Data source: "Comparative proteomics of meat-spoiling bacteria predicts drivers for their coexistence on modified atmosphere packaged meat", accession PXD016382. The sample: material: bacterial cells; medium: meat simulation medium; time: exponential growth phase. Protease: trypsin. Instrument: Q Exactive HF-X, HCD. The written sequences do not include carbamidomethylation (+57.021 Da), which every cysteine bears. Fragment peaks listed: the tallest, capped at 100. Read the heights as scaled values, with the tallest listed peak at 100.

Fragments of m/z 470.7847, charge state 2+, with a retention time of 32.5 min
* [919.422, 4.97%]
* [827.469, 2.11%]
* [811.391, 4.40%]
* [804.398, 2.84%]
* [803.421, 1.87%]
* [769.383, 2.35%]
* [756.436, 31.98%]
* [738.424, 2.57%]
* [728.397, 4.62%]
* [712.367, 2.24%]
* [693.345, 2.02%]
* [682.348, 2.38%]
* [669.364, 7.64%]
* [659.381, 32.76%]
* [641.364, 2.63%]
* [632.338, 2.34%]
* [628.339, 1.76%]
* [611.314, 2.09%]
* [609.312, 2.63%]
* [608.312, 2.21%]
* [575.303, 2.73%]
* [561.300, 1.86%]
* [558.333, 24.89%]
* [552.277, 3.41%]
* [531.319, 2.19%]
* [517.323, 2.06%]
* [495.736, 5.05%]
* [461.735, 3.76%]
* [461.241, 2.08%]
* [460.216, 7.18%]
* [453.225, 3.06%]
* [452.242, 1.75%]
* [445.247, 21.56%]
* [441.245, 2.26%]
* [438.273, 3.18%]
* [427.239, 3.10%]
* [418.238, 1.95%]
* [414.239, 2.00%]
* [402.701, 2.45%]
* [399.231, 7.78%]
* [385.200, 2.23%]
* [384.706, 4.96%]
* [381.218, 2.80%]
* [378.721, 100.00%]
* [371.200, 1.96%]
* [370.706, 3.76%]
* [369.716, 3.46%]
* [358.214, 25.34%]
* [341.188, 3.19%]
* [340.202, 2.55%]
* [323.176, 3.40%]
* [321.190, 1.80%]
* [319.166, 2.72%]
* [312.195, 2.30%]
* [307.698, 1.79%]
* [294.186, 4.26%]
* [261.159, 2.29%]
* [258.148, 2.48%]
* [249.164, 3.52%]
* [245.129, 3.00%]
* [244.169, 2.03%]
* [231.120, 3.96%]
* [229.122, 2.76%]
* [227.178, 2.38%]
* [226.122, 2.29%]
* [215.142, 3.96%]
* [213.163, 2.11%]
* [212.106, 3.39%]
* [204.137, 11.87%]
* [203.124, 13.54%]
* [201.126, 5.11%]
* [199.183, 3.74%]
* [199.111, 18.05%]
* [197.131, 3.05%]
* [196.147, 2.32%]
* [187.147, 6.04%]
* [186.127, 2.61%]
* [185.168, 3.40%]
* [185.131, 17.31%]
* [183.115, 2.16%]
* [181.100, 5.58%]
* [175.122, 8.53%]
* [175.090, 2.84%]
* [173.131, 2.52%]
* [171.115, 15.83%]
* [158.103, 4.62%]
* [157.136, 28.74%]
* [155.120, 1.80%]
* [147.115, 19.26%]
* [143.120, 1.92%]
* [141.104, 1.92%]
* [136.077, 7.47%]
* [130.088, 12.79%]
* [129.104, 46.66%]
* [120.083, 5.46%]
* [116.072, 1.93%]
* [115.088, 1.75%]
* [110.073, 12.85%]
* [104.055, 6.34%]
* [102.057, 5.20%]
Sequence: LAPTISPNK
Confidence: 99%
Modifications: none
Molecular formula: C42H73N11O13
Theoretical neutral mass: 939.5389 Da
Share of listed intensity explained: 66%
Cleavages seen: 8 of 8
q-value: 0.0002
Protein: Phosphatidate cytidylyltransferase (cdsA, A0A1D2KTN1)
Organism: Brochothrix thermosphacta
Neutral mass: 939.555 Da
Explained peaks:
mz,ion
129.104,y(1)-H2O
130.088,y(1)-NH3
147.115,y(1)
157.136,a(2)
171.115,int(PT-CO)
173.131,int(IS-CO)
181.100,int(PT-H2O)
183.115,int(IS-H2O)
185.131,b(2)
187.147,int(TI-CO)
197.131,int(TI-H2O)
199.111,int(PT)
201.126,int(IS)
212.106,int(PN)
215.142,int(TI)
261.159,y(2)
294.186,int(PTI-H2O)
312.195,int(PTI)
321.190,y(6)-H2O++
340.202,y(3)-H2O
341.188,y(3)-NH3
358.214,y(3)
369.716,y(7)-H2O++
378.721,y(7)++
399.231,int(PTIS)
414.239,y(8)++
427.239,y(4)-H2O
445.247,y(4)
558.333,y(5)
641.364,y(6)-H2O
659.381,y(6)
738.424,y(7)-H2O
756.436,y(7)
827.469,y(8)